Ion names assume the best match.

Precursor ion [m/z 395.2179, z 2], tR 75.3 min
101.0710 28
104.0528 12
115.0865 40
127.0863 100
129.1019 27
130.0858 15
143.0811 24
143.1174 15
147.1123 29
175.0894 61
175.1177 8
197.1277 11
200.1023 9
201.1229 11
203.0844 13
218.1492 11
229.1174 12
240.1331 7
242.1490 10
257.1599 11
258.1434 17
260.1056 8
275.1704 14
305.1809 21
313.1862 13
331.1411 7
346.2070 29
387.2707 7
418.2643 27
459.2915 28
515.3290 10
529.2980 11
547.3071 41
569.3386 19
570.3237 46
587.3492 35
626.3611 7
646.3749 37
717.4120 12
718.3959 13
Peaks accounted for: 147.1123 = y1 +K; 275.1704 = y2 +Q; 346.2070 = y3 +A; 459.2915 = y4 +L; 587.3492 = y5 +Q; 718.3959 = y6 +M; 203.0844 = b2 +AM; 331.1411 = b3 +Q; 129.1019 = y1-H2O; 130.0858 = y1-NH3; 257.1599 = y2-H2O; 258.1434 = y2-NH3; 570.3237 = y5-NH3; 175.0894 = a2; 313.1862 = int. QLA; 101.0710 = imm(Q); 104.0528 = imm(M)
Proposed peptide: AMQLAQK - very high
Mods: none; Calculated mass: 788.4215 Da; Precursor error: -0.3 ppm; Intensity explained: 47%; Bonds covered: 6 of 6; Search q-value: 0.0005; Protein's organism: Vibrio cholerae; Order not shown by the fragments: none

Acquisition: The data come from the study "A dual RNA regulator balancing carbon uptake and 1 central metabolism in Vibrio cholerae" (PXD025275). Species sampled: Vibrio cholerae O1 biovar El Tor str. N16961. Digest: trypsin. Setup: Q Exactive Plus, HCD.